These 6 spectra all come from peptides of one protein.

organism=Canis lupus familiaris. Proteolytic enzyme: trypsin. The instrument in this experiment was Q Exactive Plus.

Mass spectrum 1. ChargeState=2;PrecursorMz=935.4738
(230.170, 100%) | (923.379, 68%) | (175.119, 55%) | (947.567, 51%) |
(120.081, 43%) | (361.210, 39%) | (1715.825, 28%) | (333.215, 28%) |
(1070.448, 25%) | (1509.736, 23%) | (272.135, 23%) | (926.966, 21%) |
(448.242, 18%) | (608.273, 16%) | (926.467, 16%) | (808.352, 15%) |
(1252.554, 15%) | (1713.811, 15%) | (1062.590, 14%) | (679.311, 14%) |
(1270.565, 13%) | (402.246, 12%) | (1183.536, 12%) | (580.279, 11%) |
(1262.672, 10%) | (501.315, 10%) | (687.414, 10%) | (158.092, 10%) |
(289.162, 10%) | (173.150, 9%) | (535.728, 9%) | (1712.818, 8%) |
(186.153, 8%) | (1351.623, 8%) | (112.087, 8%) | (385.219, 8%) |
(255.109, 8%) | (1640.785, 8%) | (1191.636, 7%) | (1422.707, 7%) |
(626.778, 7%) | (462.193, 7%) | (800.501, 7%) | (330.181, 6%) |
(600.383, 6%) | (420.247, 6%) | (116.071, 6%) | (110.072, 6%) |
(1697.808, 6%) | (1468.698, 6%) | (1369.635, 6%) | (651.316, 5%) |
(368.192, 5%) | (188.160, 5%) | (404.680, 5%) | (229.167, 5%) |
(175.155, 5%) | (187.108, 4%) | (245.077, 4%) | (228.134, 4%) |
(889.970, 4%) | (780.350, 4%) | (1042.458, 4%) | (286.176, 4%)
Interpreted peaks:
ion	m/z
R-NH3 immonium	112.087
F immonium	120.081
y1-NH3	158.092
y1	175.119
int(SV)	187.108
int(LN)	228.134
tag ion	230.170
int(ED)	245.077
y2-NH3	272.135
int(SVV)	286.176
y2	289.162
a1	333.215
b1	361.210
y3-NH3	385.219
y3	402.246
a2	420.247
b2	448.242
y4	501.315
a3	580.279
y5	600.383
b3	608.273
a4	651.316
b4	679.311
y6	687.414
y7	800.501
b5	808.352
b6	923.379
precursor-H2O²⁺	926.467
precursor-NH3²⁺	926.966
y8	947.567
a7	1042.458
y9	1062.590
b7	1070.448
b8	1183.536
y10	1191.636
b9-H2O	1252.554
y11	1262.672
b9	1270.565
b10-H2O	1351.623
b10	1369.635
y12	1422.707
b11	1468.698
y13	1509.736
Possible peptides:
1. [TMT6plex]-MSC[Carbamidomethyl]AEDFLSVVLNR - 0.99

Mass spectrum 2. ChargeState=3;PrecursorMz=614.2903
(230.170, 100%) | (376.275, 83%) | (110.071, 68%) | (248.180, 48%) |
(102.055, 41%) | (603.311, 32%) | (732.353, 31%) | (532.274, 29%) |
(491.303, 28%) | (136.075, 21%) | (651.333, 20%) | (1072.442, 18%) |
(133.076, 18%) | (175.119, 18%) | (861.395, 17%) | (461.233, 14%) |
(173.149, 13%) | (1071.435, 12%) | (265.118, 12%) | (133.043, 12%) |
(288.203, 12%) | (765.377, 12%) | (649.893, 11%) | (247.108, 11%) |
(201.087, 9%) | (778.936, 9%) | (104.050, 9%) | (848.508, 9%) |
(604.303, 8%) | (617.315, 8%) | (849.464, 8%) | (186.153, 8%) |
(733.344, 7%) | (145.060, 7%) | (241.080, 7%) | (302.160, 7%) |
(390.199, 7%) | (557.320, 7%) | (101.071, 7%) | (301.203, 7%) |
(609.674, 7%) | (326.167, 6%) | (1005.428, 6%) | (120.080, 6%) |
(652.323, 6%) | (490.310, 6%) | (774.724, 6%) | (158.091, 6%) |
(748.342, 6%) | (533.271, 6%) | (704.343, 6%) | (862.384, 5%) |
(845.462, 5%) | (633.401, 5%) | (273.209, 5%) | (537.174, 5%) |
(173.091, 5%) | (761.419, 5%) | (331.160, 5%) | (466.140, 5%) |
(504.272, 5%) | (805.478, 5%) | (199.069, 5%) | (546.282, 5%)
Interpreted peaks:
ion	m/z
E immonium	102.055
C(cam) immonium	133.043
tag ion	230.170
a1	273.209
b1	301.203
y3²⁺	326.167
y1	376.275
b2	461.233
y2	491.303
a3	504.272
b3	532.274
b4	603.311
y3	651.333
b5	732.353
y4-NH3	748.342
y4	765.377
b6	861.395
Possible peptides:
1. [TMT6plex]-AC[Carbamidomethyl]AAEESGANC[Carbamidomethyl]DK[TMT6plex] - 0.99

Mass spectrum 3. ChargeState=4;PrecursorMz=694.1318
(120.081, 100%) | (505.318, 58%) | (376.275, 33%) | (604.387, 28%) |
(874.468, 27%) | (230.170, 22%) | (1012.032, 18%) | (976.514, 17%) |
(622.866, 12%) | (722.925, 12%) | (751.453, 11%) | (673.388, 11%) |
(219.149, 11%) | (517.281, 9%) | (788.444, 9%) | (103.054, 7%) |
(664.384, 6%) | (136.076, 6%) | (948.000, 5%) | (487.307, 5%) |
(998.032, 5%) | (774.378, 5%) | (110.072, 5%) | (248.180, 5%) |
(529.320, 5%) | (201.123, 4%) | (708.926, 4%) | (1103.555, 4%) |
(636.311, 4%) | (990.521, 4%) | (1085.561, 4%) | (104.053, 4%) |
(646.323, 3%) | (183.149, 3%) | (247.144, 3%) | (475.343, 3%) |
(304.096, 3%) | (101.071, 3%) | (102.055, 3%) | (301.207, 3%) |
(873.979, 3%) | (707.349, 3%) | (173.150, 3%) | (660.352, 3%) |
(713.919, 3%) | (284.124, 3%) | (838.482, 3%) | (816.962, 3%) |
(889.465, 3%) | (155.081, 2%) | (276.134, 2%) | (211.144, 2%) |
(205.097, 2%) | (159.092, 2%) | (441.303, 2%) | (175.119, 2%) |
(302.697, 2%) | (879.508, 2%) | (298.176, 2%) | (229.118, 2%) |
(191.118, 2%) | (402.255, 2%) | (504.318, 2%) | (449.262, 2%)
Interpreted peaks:
ion	m/z
Q immonium	101.071
E immonium	102.055
M immonium	104.053
F immonium	120.081
int(TV)	201.123
int(FG)	205.097
int(FV-CO)	219.149
int(VE)	229.118
tag ion	230.170
int(FV)	247.144
int(FGA)	276.134
b1	301.207
y3²⁺	302.697
int(MGD)	304.096
y1	376.275
b2	402.255
y2-H2O	487.307
y2	505.318
b3	517.281
y3	604.387
b7²⁺	622.866
b4	646.323
b8-H2O²⁺	664.384
b8²⁺	673.388
b9-H2O²⁺	713.919
b9²⁺	722.925
y4	751.453
b5	774.378
b10²⁺	788.444
b12²⁺	874.468
y6	879.508
b13²⁺	948.000
b14²⁺	976.514
b15²⁺	1012.032
b16²⁺	1085.561
Possible peptides:
1. [TMT6plex]-ATDEQLK[TMT6plex]TVMGDFGAFVEK[TMT6plex] - 0.99

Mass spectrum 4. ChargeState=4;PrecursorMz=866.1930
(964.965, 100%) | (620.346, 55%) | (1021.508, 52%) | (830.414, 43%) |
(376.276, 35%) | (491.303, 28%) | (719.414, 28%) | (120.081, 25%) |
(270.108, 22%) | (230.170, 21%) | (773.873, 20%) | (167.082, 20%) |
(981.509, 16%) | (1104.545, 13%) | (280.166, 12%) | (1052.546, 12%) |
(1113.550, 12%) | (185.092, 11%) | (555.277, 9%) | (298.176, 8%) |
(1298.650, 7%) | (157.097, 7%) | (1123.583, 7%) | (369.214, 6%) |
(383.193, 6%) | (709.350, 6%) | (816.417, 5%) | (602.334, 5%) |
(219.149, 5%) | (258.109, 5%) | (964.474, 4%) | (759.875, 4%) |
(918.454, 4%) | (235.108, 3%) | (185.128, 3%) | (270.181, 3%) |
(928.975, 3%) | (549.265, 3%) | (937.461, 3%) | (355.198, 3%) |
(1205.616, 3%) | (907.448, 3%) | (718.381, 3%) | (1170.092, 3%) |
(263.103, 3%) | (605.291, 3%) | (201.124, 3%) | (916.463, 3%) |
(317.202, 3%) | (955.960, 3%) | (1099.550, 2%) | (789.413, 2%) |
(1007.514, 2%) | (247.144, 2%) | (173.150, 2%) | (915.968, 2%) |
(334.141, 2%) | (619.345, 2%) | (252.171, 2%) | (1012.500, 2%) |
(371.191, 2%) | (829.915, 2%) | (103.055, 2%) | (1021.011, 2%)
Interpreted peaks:
ion	m/z
F immonium	120.081
int(PS-CO)	157.097
int(PS-H2O)	167.082
int(PS)	185.092
int(LA)	185.128
int(SL)	201.124
int(FV-CO)	219.149
tag ion	230.170
int(DF-CO)	235.108
int(FV)	247.144
int(AAD)	258.109
int(DF)	263.103
int(PGD)	270.108
int(LPS-H2O)	280.166
int(LPS)	298.176
b1	317.202
int(ADF)	334.141
int(PSLA)	369.214
int(LAAD)	371.191
y1	376.276
int(LPGD)	383.193
y2	491.303
int(PSLAAD)	555.277
y3-H2O	602.334
b3	605.291
y3	620.346
b10²⁺	709.350
b4	718.381
y4	719.414
b11²⁺	773.873
b5	789.413
y13-NH3²⁺	816.417
b12²⁺	830.414
b14²⁺	907.448
b6	918.454
b15-H2O²⁺	955.960
y6-NH3	964.474
b15²⁺	964.965
y6	981.509
b16-H2O²⁺	1012.500
b16²⁺	1021.508
y7	1052.546
b18-H2O²⁺	1104.545
b18²⁺	1113.550
y8	1123.583
b19²⁺	1170.092
b20²⁺	1205.616
b22²⁺	1298.650
Possible peptides:
1. [TMT6plex]-SQC[Carbamidomethyl]LAEVERDELPGDLPSLAADFVEDK[TMT6plex] - 0.99

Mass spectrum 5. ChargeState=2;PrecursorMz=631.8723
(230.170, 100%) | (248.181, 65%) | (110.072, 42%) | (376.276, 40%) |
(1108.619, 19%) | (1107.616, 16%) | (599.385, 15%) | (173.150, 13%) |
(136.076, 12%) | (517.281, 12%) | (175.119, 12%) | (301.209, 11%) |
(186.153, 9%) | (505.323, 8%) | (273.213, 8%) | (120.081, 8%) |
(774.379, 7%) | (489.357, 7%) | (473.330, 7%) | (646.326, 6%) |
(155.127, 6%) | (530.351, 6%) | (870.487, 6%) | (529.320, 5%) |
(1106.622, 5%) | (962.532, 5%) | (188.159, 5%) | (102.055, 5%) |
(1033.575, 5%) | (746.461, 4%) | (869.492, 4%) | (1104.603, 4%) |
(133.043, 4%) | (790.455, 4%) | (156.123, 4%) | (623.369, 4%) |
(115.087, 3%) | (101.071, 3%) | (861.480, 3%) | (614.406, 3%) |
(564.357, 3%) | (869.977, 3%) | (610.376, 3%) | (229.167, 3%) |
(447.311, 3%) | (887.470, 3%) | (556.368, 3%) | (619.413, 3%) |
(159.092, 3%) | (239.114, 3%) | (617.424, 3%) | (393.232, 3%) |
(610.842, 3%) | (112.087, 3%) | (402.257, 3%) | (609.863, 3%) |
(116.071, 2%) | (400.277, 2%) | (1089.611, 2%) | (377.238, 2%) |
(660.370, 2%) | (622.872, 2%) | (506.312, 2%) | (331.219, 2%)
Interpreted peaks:
ion	m/z
Q immonium	101.071
E immonium	102.055
tag ion	230.170
a1	273.213
b1	301.209
y1	376.276
b2	402.257
y2	489.357
b3	517.281
y3	617.424
precursor-H2O²⁺	622.872
precursor-NH3²⁺	623.369
b4	646.326
y4	746.461
b5	774.379
y5	861.480
b6	887.470
y6	962.532
Possible peptides:
1. [TMT6plex]-ATDEQLK[TMT6plex] - 0.99

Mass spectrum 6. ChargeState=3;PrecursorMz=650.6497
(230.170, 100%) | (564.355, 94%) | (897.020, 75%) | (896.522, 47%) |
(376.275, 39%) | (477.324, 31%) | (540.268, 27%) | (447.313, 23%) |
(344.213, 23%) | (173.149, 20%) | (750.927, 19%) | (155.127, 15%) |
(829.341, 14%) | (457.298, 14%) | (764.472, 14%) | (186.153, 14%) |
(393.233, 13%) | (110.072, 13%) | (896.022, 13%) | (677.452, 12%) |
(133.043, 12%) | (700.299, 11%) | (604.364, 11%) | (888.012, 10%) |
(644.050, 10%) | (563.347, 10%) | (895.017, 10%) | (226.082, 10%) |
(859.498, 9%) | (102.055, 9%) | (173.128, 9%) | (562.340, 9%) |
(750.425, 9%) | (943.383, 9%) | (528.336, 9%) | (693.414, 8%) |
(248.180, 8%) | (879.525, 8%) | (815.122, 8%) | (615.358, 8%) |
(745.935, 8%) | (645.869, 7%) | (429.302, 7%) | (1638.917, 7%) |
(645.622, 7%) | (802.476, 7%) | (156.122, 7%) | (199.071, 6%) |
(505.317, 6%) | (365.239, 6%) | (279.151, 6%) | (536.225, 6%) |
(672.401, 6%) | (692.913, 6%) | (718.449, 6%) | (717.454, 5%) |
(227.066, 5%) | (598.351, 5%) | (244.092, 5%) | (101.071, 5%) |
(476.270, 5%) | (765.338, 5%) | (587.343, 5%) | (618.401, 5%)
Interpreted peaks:
ion	m/z
Q immonium	101.071
E immonium	102.055
C(cam) immonium	133.043
tag ion	230.170
a1	365.239
y1	376.275
b1	393.233
b2-CH4SO	476.270
y2	477.324
b2	540.268
y3	564.355
b3	700.299
y5	764.472
b4-CH4SO	765.338
b4	829.341
b5	943.383
Possible peptides:
1. [TMT6plex]-YM[Oxidation]C[Carbamidomethyl]ENQDSISTK[TMT6plex] - 0.99

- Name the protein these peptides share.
  Albumin (ALB, P49822).

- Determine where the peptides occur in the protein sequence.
  ACAAEESGANCDK (76-88), YMCENQDSISTK (287-298), SQCLAEVERDELPGDLPSLAADFVEDK (311-337), MSCAEDFLSVVLNR (470-483), ATDEQLK (563-569), ATDEQLKTVMGDFGAFVEK (563-581).

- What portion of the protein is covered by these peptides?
  85 of 608 residues, which is 14%.